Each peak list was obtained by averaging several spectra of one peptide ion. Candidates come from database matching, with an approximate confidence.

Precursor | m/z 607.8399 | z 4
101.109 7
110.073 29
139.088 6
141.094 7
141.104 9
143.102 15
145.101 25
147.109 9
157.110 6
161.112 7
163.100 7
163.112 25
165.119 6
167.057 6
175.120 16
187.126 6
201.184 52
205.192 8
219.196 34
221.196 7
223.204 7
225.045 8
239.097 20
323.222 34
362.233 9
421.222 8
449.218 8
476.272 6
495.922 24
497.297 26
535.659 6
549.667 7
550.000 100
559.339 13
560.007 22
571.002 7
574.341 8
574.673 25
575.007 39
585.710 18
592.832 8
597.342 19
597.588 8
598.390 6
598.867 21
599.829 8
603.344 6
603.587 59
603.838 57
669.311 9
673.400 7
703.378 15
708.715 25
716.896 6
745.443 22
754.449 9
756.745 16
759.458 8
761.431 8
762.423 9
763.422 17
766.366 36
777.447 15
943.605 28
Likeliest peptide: (+304.21)-GGGNERPQNN(+0.98)RPAAK(+304.21)PR
Certainty: 60%
Alternative assignments: (+304.21)-GGGNERPQN(+0.98)NRPAAK(+304.21)PR, 20%; (+304.21)-GGGN(+0.98)ERPQNNRPAAK(+304.21)PR, 5%
Peak identities under the best match: y1-18 = 157.110; y1 = 175.120; b1 = 362.233; b3 = 476.272; b11(3+) = 495.922; precursor-18(4+) = 603.344; precursor-17(4+) = 603.587; precursor-17(4+)+i = 603.838; y11(2+) = 777.447; y6 = 943.605

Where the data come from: organism=Escherichia coli. Fragmentation used: HCD.